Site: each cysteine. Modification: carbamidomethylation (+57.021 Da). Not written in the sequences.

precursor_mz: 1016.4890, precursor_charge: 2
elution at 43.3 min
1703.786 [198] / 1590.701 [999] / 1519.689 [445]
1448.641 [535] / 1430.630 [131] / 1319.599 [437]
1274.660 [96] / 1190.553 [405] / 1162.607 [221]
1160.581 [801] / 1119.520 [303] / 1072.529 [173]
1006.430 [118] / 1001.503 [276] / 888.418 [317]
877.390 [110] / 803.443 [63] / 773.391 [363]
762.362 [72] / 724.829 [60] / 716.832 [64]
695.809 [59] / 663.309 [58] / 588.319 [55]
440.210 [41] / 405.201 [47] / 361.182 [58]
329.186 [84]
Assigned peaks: y6 762.362; y7 +D 877.390; y8 +E 1006.430; y9 +I 1119.520; y10 +A 1190.553; y11 +E 1319.599; y12 +E 1448.641; y12^2 724.829; y13 +A 1519.689; y14 +A 1590.701; y15 +L 1703.786; b4 329.186; y12-H2O 1430.630
Shortlist:
  GSALLAAEEAIEDVEETER [near certain]
PTMs: none
Molecular formula: C84H138N22O36
Share of listed intensity explained: 59%
Backbone bonds with an ion: 10 of 18
Order not fixed by the main ion series: G1-L4, V14-R19

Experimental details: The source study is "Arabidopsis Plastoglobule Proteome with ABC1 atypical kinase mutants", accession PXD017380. This one is from Arabidopsis thaliana. Experimental condition: strain: Col-0; time: 2.5 weeks growth; medium: soil, 16 hour photoperiod. Digestion protease: trypsin. The data come from Q Exactive.